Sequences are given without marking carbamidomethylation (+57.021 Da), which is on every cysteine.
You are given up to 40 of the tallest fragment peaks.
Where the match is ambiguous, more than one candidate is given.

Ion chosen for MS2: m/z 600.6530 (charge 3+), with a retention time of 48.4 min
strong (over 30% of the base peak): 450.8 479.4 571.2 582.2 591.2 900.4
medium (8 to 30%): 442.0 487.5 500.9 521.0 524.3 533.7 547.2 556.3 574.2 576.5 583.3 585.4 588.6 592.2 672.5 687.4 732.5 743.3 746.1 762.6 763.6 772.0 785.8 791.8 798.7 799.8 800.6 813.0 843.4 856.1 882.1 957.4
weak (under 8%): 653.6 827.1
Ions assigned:
- y8++ or b9++, 450.8
- y9++, 479.4
- y11++, 571.2
- b12++, 585.4
- y13++, 672.5
- y6, 732.5
- y15++, 772.0
- b15++, 791.8
- b8, 843.4
- y8 or b9, 900.4
- y9, 957.4
Best candidate: AWAQTTALGPATNWIAK
Confidence: 90%
Molecular formula: C83H126N22O23
Mass error: +0.3 ppm
Intensity explained: 48%
Bonds covered: 7 of 16
Residues whose order the peaks leave open: A1-W2, A3-Q4, A7-L8, G9-A11, N13-I15, A16-K17

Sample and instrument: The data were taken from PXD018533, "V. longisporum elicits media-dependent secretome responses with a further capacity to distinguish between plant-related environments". The sample analysed here came from Verticillium longisporum. Conditions of this sample: strain: Vl43; material: culture supernatant (exoproteome); medium: simulated xylem medium; time: 4 days in test medium after 4 days pre-culture. Protein cleavage by trypsin. Acquisition details: instrument LTQ Orbitrap Velos, fragmentation CID. Expect fragment mass errors of up to 0.5 m/z.